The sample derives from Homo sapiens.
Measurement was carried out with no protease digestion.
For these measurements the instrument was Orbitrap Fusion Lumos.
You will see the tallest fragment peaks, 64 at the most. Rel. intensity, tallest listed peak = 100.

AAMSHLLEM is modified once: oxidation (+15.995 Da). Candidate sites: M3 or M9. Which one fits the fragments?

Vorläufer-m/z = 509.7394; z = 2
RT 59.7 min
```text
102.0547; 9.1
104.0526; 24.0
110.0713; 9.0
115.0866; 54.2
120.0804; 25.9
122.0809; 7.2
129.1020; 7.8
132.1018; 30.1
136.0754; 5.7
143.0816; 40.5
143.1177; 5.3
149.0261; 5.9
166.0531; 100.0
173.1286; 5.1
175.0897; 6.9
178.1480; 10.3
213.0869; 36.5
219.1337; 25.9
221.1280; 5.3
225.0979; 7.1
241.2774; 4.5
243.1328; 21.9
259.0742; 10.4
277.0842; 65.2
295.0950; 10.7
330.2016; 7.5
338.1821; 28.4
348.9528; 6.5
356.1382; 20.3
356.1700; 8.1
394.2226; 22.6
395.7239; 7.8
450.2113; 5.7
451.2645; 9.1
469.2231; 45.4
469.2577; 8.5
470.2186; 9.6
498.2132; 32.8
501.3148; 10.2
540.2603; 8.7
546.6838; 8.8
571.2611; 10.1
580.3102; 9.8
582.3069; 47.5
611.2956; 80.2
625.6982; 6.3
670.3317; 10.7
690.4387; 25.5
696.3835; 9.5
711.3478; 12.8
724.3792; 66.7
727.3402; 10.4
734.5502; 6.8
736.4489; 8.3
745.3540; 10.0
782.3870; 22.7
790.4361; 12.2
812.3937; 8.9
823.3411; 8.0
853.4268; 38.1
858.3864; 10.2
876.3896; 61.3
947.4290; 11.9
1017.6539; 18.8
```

What is seen for y1 at 166.0531, b6 at 611.2956 and b7 at 724.3792 fits M9 and does not fit M3. Result: site M9, AAMSHLLEM(ox).

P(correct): 0.99
Explained peaks:
102.0547: immonium E
104.0526: immonium M
110.0713: immonium H
115.0866: a2
143.0816: b2
166.0531: y1
225.0979: int SH
243.1328: int LE
277.0842: y2-18
295.0950: y2
338.1821: int SHL
356.1382: int MSH
451.2645: int SHLL
469.2231: int MSHL
470.2186: a5
498.2132: b5
611.2956: b6
696.3835: a7
724.3792: b7
727.3402: y6-18
745.3540: y6
812.3937: y7-64
853.4268: b8
858.3864: y7-18
876.3896: y7
947.4290: y8